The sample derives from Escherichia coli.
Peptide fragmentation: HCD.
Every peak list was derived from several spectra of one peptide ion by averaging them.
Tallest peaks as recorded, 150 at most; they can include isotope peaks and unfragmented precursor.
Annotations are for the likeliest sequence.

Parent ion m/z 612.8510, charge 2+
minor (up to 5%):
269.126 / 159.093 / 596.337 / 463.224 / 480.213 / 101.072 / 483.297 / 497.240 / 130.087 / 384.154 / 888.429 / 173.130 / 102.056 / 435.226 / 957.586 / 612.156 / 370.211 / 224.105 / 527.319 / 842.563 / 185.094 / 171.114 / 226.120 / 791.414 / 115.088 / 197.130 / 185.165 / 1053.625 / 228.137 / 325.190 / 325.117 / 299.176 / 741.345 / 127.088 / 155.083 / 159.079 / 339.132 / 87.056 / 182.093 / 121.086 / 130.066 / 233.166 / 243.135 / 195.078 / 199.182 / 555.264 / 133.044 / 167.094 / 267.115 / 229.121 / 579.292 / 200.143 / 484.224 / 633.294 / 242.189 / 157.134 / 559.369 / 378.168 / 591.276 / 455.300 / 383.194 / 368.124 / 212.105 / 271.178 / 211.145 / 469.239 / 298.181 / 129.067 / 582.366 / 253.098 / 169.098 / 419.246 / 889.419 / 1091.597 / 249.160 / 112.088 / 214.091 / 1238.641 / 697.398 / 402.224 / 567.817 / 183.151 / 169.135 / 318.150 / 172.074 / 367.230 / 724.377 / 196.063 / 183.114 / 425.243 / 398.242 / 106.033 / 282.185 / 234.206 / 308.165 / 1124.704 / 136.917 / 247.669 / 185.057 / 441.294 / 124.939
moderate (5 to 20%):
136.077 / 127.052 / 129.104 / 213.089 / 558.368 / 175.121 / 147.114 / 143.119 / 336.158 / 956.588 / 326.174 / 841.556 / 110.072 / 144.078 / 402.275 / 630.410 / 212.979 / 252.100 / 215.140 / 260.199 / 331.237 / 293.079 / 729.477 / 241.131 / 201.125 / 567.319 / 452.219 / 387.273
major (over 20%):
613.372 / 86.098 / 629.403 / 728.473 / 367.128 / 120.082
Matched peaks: 86.098 Imm-L/I, 87.056 Imm-N, 101.072 int. AG-CO, 129.067 int. AG, 129.104 y(1)-H2O, 130.087 y(1)-NH3, 143.119 int. VA-CO, 144.078 a(1), 147.114 y(1), 171.114 int. VA, 172.074 b(1), 185.094 int. PD-CO, 201.125 int. DI-CO, 213.089 int. PD, 214.091 int. PD iso1, 228.137 int. VAG, 229.121 int. DI, 241.131 a(2), 242.189 y(2)-H2O, 252.100 b(2)-NH3, 253.098 b(2)-NH3 iso1, 260.199 y(2), 269.126 b(2), 299.176 int. AGVA, 326.174 int. PDI, 331.237 y(3), 367.128 b(3)-NH3, 384.154 b(3), 402.275 y(4), 425.243 int. PDIV, 469.239 a(4), 480.213 b(4)-NH3, 497.240 b(4), 527.319 y(11)^2, 558.368 y(6), 559.369 y(6) iso1, 629.403 y(7), 630.410 y(7) iso1, 728.473 y(8), 729.477 y(8) iso1, 841.556 y(9), 842.563 y(9) iso1, 956.588 y(10), 957.586 y(10) iso1
Interpretation: [+57.0215]-NPDIVAGVAALK [99%]
Elemental formula: C54H93N15O17 | Calculated mass: 1223.6874 Da | Matched intensity: 48% | Bond coverage: 10 of 11 | Protein's organism: Escherichia coli | Order not fixed by the main ion series: G7-V8